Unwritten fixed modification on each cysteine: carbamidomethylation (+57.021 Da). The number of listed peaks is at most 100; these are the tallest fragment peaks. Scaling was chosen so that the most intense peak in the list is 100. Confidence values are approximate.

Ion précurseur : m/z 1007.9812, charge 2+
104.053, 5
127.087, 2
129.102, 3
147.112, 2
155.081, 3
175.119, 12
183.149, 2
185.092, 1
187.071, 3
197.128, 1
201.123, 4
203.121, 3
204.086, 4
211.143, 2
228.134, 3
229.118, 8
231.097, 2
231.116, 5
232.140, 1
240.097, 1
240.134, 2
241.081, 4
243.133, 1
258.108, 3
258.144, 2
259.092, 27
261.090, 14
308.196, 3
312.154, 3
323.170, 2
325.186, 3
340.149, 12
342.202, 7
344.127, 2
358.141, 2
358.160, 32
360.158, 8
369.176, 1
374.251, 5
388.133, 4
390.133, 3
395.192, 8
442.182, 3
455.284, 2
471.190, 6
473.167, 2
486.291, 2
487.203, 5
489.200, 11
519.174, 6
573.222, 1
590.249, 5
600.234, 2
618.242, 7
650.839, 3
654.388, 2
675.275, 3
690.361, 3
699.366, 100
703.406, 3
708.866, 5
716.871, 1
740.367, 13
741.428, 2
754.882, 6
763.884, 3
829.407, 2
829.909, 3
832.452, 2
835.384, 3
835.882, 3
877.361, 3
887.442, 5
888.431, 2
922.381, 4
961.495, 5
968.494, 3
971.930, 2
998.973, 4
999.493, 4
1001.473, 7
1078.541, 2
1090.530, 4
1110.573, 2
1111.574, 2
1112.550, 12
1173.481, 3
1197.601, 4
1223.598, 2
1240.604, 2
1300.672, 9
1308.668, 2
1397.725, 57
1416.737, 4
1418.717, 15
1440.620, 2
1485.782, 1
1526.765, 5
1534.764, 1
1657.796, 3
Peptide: EEVMEPPLEEESLEAKR [0.99]
Modifications: none
Chemical formula: C85H139N21O33S
Calculated mass: 2013.9565 Da
Error: -4.3 ppm
Matched intensity: 66%
Bonds covered: 11 of 16
Protein match: Nestin (NES, P48681)
Order not fixed by the main ion series: P7-L8, S12-E14, A15-K16
Identified fragments:
104.05: imm M
175.12: y1
183.15: int. PL-CO
201.12: int. SL
203.12: int. VM-CO
211.14: int. PL
229.12: int. EV
231.10: a2
231.12: int. VM
241.08: b2-H2O
243.13: int. LE
259.09: b2
261.09: int. ME
308.20: int. PPL
340.15: b3-H2O
358.14: int. MEP
358.16: b3
360.16: int. EVM
374.25: y3
388.13: int. EEE
471.19: b4-H2O
489.20: b4
590.25: a5
600.23: b5-H2O
618.24: b5
650.84: y11++
690.36: y12-H2O++
699.37: y12++
703.41: y6
754.88: y13-H2O++
763.88: y13++
829.41: y14++
829.91: y14++ isotope
832.45: y7
961.50: y8
998.97: p-H2O++
1090.53: y9
1300.67: y11
1397.73: y12
1526.77: y13
1657.80: y14

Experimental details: The specimen is from Homo sapiens. Conditions of this sample: method: strong cation exchange fractionation; extract: strong cation exchange peptide fraction; fraction: SCX fraction 3. The peptides result from digestion with trypsin. The technique used to fragment the peptides was HCD.